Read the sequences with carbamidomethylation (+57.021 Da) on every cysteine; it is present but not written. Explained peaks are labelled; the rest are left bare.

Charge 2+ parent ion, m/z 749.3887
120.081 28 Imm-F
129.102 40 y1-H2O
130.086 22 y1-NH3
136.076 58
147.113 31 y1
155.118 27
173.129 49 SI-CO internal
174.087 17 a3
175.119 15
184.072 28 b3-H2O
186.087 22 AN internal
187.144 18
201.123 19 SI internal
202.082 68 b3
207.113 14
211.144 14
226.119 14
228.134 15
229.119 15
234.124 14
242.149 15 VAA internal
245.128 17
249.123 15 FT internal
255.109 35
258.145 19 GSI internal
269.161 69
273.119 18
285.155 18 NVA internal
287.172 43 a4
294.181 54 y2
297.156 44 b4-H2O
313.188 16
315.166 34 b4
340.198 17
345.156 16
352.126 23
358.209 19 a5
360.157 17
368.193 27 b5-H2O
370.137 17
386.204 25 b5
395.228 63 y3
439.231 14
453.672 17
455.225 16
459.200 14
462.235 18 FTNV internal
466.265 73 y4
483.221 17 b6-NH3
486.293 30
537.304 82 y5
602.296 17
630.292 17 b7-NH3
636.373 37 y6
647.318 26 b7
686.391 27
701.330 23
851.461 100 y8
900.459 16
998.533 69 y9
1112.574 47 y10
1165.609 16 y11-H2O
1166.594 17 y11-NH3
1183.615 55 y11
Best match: GGSIANFTNVAATFK
Probability correct: 99%
Monoisotopic mass: 1496.7623 Da | Precursor error: +0.3 ppm | Cleavages seen: 11 of 14 | Organism: Homo sapiens | Observed mass: 1496.763 Da | Order not fixed by the main ion series: G1-S3, T8-N9

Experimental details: This sample is of Homo sapiens origin. The sample: clinical group: histologically normal; time: adult; material: monocytes; extract: basic reversed-phase peptide fractionation; method: basic reversed-phase fractionation, LTQ Orbitrap Elite; fraction: 18. The data were collected using HCD fragmentation.